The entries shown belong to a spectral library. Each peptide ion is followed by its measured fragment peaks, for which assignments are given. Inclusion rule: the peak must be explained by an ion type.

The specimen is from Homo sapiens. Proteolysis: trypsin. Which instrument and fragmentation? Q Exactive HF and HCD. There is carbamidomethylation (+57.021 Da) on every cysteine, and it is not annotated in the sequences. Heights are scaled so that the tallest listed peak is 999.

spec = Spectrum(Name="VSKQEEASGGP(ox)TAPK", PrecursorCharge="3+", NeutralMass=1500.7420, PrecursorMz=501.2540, peaks={129.103: (589, "y1-18"), 130.087: (60, "y1-17"), 131.082: (47, "internal AS-28"), 145.061: (111, "internal SG"), 147.113: (175, "y1"), 159.077: (26, "internal AS"), 159.113: (148, "a2"), 169.097: (199, "b2-18"), 187.108: (100, "b2"), 202.083: (79, "internal SGG"), 216.135: (144, "internal SK"), 226.155: (195, "y2-18"), 244.166: (999, "y2"), 256.149: (210, "y5-18^2"), 258.109: (65, "internal QE"), 315.203: (342, "b3"), 344.194: (78, "internal SKQ"), 369.141: (25, "internal QEE-18"), 386.697: (23, "b7^2"), 387.151: (49, "internal QEE"), 416.253: (46, "y4"), 443.264: (55, "b4"), 473.238: (63, "internal SKQE"), 511.289: (999, "y5-18"), 529.297: (48, "y5"), 572.304: (69, "b5"), 585.276: (26, "b12-18^2"), 625.331: (61, "y7-18"), 643.341: (155, "y7"), 683.336: (24, "b6-18"), 701.347: (81, "b6"), 730.374: (174, "y8"), 772.390: (25, "b7"), 801.411: (28, "y9")})
Confidence: fairly confident, 90%

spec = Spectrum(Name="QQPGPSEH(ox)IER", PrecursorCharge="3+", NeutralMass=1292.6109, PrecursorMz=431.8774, peaks={101.072: (328, "a1"), 102.055: (300, "immonium E"), 112.088: (84, "immonium R-17"), 127.087: (447, "internal PG-28"), 155.081: (576, "internal PG"), 158.092: (97, "y1-17"), 175.119: (999, "y1"), 239.115: (724, "b2-18"), 240.097: (557, "b2-17"), 257.125: (261, "b2"), 304.163: (322, "y2"), 384.687: (186, "y6-18^2"), 393.188: (790, "b4-18"), 411.199: (78, "b4"), 417.246: (519, "y3"), 442.217: (524, "y7^2"), 461.722: (247, "y8-18^2"), 470.730: (193, "y8^2"), 510.250: (84, "y9-18^2"), 519.256: (286, "y9^2"), 553.275: (293, "y4-17"), 570.301: (348, "y4"), 681.333: (102, "y5-18"), 699.345: (437, "y5"), 768.365: (103, "y6-18"), 786.375: (885, "y6"), 883.435: (329, "y7"), 922.440: (181, "y8-18"), 940.448: (705, "y8")})
Confidence: fairly confident, 90%

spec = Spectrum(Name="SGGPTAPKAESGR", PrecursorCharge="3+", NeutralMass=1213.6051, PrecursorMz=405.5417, peaks={84.045: (50, "immonium E-18"), 84.082: (230, "immonium K-17"), 102.056: (44, "immonium E"), 117.066: (360, "a2"), 127.087: (247, "internal GP-28"), 145.061: (540, "b2"), 145.097: (92, "internal TA-28"), 155.082: (184, "internal GP"), 171.114: (132, "internal PT-28"), 173.093: (67, "internal TA"), 175.120: (55, "y1"), 181.098: (206, "internal PT-18"), 184.072: (57, "b3-18"), 199.108: (102, "internal PT"), 202.083: (90, "b3"), 212.104: (56, "internal GGP"), 226.155: (300, "internal PK"), 238.119: (161, "internal GPT-18"), 252.135: (102, "internal PTA-18"), 256.130: (118, "internal GPT"), 270.145: (51, "internal PTA"), 297.194: (49, "internal APK"), 302.148: (48, "y3-17"), 319.173: (215, "y3"), 324.178: (106, "y6^2"), 327.169: (21, "internal GPTA"), 338.518: (151, "y10^3"), 372.704: (734, "y7^2"), 408.224: (185, "y8^2"), 426.235: (20, "internal PKAE"), 430.207: (19, "y4-18"), 448.217: (138, "y4"), 458.748: (163, "y9^2"), 507.276: (129, "y10^2"), 519.253: (549, "y5"), 535.787: (90, "y11^2"), 555.288: (21, "y12-18^2"), 564.291: (101, "y12^2"), 647.347: (187, "y6"), 727.378: (51, "y7-17"), 744.402: (999, "y7"), 815.439: (166, "y8"), 916.484: (141, "y9")})
Confidence: confident, 99%